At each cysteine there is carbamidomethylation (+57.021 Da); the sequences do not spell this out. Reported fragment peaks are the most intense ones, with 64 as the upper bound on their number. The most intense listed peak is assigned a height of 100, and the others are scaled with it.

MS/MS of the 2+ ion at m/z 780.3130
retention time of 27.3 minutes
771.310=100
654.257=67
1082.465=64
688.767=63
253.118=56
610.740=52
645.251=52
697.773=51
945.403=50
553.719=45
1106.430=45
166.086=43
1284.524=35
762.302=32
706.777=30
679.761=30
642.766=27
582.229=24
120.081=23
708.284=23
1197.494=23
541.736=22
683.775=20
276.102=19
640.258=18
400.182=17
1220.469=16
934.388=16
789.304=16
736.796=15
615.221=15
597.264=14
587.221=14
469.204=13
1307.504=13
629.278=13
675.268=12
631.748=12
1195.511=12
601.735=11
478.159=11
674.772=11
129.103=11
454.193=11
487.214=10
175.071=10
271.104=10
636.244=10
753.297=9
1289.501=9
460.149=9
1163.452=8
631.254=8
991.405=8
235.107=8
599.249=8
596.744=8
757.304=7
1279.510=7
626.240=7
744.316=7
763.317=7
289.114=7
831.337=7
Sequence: SGMSDHRYGDGGSSF
ID confidence: 0.99
Elemental formula: C63H90N20O25S
Calculated monoisotopic mass: 1558.6107 Da
Intensity explained: 70%
Bond coverage: 14 of 14
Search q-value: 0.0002
Source protein: Heterogeneous nuclear ribonucleoprotein H2 (HNRNPH2, P55795)
Location: 269-283
Species: Homo sapiens
Neutral mass: 1558.611 Da
Explained peaks: {"120.081": "immonium F", "166.086": "y1", "175.071": "int. SS", "235.107": "y2-18", "253.118": "y2", "276.102": "b3", "289.114": "int. GGSS", "454.193": "y5", "460.149": "b5-18", "478.159": "b5", "541.736": "y10(2+)", "553.719": "b10(2+)", "582.229": "b11(2+)", "587.221": "a6", "599.249": "y11(2+)", "601.735": "b12-18(2+)", "610.740": "b12(2+)", "615.221": "b6", "626.240": "y7", "642.766": "y12(2+)", "645.251": "b13-18(2+)", "654.257": "b13(2+)", "688.767": "b14-18(2+)", "697.773": "b14(2+)", "708.284": "y13(2+)", "736.796": "y14(2+)", "789.304": "y8", "934.388": "b8", "945.403": "y9", "991.405": "b9", "1082.465": "y10", "1106.430": "b10", "1163.452": "b11", "1197.494": "y11", "1220.469": "b12", "1279.510": "a13", "1284.524": "y12", "1289.501": "b13-18", "1307.504": "b13"}

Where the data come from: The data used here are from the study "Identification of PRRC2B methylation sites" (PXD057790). This one is from Homo sapiens. Experimental condition: strain: HEK 293T; extract: chymotrypsin digest. Enzymatic digestion was performed using chymotrypsin. Spectra were recorded on Q Exactive using HCD fragmentation.